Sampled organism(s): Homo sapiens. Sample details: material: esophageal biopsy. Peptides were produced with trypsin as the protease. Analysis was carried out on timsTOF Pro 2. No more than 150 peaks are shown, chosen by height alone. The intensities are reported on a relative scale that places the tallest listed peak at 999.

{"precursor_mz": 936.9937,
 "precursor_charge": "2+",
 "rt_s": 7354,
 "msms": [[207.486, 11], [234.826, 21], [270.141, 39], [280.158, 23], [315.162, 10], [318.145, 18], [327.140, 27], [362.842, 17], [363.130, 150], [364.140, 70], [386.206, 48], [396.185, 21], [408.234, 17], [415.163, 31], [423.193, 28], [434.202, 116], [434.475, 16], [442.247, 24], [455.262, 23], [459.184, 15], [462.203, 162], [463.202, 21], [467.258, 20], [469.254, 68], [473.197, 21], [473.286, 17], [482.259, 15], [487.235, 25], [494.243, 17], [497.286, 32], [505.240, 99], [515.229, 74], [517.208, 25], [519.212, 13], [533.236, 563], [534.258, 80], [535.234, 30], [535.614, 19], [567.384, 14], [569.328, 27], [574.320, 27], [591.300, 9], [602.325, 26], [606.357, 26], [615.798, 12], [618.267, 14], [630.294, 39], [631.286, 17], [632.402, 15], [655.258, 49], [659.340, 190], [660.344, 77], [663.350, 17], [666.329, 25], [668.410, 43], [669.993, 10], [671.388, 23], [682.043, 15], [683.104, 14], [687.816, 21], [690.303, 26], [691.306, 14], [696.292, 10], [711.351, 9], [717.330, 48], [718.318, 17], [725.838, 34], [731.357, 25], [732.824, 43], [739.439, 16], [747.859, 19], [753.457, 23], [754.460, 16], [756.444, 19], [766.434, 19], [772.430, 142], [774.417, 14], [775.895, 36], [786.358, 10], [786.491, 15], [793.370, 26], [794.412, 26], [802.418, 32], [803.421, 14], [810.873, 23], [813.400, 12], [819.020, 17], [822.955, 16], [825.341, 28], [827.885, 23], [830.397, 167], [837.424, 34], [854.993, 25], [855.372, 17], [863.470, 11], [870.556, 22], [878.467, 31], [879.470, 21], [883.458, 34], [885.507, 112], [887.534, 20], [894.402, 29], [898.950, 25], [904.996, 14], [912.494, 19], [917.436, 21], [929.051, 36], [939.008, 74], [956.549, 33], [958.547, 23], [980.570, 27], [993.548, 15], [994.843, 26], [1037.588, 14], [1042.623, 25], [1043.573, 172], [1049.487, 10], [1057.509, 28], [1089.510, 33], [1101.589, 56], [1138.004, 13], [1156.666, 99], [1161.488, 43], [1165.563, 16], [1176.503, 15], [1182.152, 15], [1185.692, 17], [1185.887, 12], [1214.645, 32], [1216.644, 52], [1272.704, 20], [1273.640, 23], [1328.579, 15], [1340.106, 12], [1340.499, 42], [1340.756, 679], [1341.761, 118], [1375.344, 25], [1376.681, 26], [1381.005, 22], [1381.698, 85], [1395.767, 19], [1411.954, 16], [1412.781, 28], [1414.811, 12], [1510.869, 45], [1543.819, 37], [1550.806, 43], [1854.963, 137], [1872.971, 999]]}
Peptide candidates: {"M[Oxidation]SQVAPSLSALIGEAVGAR": "very high"}
Formula: C79H137N23O27S | Error: -2.5 ppm | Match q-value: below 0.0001 | Protein match: Nucleolar protein 56 (NOP56, O00567) | Organism: Homo sapiens | Measured neutral mass: 1871.973 Da
Matched peaks: 473.286 y5, 602.325 y6, 659.340 y7, 772.430 y8, 885.507 y9, 956.549 y10, 1043.573 y11, 1156.666 y12, 1340.756 y14, 1510.869 y16, 863.470 y18^2+, 363.130 b3, 462.203 b4, 533.236 b5, 630.294 b6, 717.330 b7, 830.397 b8, 917.436 b9, 1214.645 b12, 515.229 b5-H2O, 505.240 a5, 904.996 precursor-CH4SO^2+, 1872.971 precursor, 569.328 PSLSAL internal, 463.202 b4 iso1, 660.344 y7 iso1, 1341.761 y14 iso1